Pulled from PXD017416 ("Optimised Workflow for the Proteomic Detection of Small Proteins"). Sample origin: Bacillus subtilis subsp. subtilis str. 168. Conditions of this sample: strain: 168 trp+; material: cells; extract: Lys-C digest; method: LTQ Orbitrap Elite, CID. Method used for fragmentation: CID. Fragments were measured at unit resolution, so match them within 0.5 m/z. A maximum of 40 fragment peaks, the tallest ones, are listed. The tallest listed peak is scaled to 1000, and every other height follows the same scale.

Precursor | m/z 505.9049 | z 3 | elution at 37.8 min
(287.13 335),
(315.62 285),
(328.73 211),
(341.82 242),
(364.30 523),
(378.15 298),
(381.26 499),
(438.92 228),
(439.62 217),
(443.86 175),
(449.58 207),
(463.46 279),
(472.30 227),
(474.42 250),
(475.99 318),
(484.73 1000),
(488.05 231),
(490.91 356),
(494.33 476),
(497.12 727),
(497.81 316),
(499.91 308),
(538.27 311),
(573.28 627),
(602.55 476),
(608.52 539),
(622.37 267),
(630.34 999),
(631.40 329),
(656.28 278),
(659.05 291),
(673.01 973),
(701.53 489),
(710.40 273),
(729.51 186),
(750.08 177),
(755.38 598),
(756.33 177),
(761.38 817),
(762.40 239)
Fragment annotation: 315.62 is y7^2, 328.73 is b6^2, 378.15 is b7^2, 381.26 is y8^2, 443.86 is b8^2, 472.30 is b9^2, 499.91 is parent-18^3, 573.28 is y6, 608.52 is y12^2, 630.34 is y7, 631.40 is y7 iso1, 656.28 is b6, 673.01 is y13^2, 701.53 is y14^2, 755.38 is b7, 756.33 is b7 iso1, 761.38 is y8, 762.40 is y8 iso1
Candidate: [Carbamidomethyl]-GGEFHAVMGPNGTGK [tentative] / GGEFH[Carbamidomethyl]AVMGPNGTGK [speculative] / GGE[Carbamidomethyl]FHAVMGPNGTGK [speculative]
Positional isomers that this scan does not fully resolve.
Observed mass: 1514.693 Da